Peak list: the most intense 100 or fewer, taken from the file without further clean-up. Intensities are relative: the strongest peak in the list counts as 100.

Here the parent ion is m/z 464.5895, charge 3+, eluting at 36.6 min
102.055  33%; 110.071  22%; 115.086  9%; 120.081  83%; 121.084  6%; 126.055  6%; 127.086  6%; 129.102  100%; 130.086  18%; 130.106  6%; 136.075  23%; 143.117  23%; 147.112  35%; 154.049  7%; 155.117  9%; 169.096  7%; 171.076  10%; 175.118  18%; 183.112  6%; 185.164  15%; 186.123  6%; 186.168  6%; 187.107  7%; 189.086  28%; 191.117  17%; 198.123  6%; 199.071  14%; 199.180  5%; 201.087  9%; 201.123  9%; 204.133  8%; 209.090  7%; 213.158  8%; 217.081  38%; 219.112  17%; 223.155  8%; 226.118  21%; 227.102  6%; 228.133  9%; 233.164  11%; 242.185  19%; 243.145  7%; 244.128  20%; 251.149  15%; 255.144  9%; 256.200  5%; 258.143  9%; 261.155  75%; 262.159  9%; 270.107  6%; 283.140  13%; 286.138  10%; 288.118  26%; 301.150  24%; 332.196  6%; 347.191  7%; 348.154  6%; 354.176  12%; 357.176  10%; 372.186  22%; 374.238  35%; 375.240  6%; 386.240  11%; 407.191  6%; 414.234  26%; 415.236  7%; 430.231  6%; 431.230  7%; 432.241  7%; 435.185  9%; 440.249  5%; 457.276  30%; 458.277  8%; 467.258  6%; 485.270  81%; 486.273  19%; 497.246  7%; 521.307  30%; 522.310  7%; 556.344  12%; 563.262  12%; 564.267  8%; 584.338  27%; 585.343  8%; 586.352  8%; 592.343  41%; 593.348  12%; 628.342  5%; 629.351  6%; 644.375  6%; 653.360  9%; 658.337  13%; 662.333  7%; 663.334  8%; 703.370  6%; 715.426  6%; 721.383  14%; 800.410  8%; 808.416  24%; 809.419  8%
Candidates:
1. KGDIAVSEAFLNK - high, 99%
Modified residues: none; Formula: C62H102N16O20; Mass error: +0.7 ppm; Precursor neutral mass: 1390.747 Da; Residues the ladder does not order: K1-G2
Marked peaks:
102.06	E immonium
120.08	F immonium
121.08	F immonium 13C
129.10	y1-H2O
130.09	y1-NH3
130.11	y1-H2O 13C
147.11	y1
169.10	b2-NH3
186.12	b2
243.15	y2-H2O
244.13	y2-NH3
258.14	AVS internal
261.16	y2
262.16	y2 13C
270.11	SEA-H2O internal
283.14	b3-H2O
286.14	GDI internal
288.12	SEA internal
301.15	b3
332.20	AFL internal
348.15	EAF internal
357.18	GDIA internal
374.24	y3
375.24	y3 13C
386.24	a4
414.23	b4
415.24	b4 13C
435.19	SEAF internal
457.28	a5
458.28	a5 13C
467.26	b5-H2O
485.27	b5
486.27	b5 13C
521.31	y4
522.31	y4 13C
556.34	a6
584.34	b6
585.34	b6 13C
592.34	y5
593.35	y5 13C
653.36	b7-H2O
703.37	y6-H2O
721.38	y6
800.41	b8
808.42	y7
809.42	y7 13C
Likely interfering peptide: HLYTLVVTDAEK (3+), giving b2 251.15, y3 347.19, y5 563.26, b5 628.34, y6 662.33

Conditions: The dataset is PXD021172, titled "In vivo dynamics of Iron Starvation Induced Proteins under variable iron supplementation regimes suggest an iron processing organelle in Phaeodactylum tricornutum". Sample from Phaeodactylum tricornutum. Experimental condition: material: cells. Protein digestion was performed with trypsin. Spectra from Q Exactive Plus.